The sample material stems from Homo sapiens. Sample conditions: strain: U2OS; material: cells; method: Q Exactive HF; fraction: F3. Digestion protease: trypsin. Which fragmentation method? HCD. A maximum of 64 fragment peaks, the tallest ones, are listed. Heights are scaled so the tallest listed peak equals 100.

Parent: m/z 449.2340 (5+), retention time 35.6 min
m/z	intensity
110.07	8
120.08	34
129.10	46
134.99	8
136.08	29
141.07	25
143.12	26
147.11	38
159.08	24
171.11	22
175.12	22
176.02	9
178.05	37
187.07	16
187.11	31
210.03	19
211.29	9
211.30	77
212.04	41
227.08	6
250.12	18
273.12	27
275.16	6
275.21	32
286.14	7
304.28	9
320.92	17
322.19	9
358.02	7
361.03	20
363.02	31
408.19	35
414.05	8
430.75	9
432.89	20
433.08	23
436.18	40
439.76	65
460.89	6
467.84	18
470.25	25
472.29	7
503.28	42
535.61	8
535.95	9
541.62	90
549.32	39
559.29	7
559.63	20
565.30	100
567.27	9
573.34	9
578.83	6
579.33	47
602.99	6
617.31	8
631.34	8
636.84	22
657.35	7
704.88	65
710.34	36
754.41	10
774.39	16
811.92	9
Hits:
* GTNYLADVFEKKDKNEDKK	high, 99%
Mods: none
Formula: C98H156N26O34
Calculated monoisotopic mass: 2241.1277 Da
Matched intensity: 48%
Cleavages seen: 10 of 18
Organism: Homo sapiens
Measured neutral mass: 2241.134 Da
Stretches of unproven order: G1-T2, E10-D17
Peak identities:
147.11 → y(1)
275.21 → y(2)
631.34 → y(10)^2
704.88 → y(11)^2
470.25 → y(11)^3
754.41 → y(12)^2
503.28 → y(12)^3
811.92 → y(13)^2
541.62 → y(13)^3
565.30 → y(14)^3
602.99 → y(15)^3
657.35 → y(16)^3
159.08 → b(2)
273.12 → b(3)
436.18 → b(4)
129.10 → y(1)-H2O
187.11 → y(3)-NH3^2
141.07 → b(2)-H2O
408.19 → a(4)
187.07 → internal-AD
286.14 → internal-ADV
120.08 → Imm-F
136.08 → Imm-Y